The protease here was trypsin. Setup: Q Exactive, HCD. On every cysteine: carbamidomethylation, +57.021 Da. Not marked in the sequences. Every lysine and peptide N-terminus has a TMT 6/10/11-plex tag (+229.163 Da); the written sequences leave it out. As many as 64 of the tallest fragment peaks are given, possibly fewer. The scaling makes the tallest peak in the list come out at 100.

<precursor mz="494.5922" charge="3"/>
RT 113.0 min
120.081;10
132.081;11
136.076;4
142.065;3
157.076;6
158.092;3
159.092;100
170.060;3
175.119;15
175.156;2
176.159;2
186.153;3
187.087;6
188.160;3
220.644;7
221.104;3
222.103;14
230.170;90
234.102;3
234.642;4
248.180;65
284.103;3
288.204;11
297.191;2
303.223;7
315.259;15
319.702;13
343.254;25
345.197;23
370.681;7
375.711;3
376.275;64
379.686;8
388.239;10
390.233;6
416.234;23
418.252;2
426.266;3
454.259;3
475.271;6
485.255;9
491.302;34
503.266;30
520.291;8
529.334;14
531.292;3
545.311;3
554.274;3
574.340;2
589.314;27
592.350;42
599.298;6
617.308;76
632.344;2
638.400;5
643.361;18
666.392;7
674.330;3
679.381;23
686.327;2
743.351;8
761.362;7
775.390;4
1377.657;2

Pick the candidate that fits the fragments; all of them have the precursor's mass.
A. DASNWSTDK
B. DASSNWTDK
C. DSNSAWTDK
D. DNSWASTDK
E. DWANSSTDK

Candidate A: DASNWSTDK. Matched b and y ions per candidate: 8 for A, 6 for B, 4 for C, 6 for D and 5 for E.

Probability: 99%
Peak assignments:
159.092,imm W
230.170,whole tag
617.308,b4
376.275,y1
592.350,y3
491.302,y2
503.266,b3
589.314,a4
679.381,y4
416.234,b2
345.197,b1
388.239,a2
485.255,b3-H2O
475.271,a3
599.298,b4-H2O
574.340,y3-H2O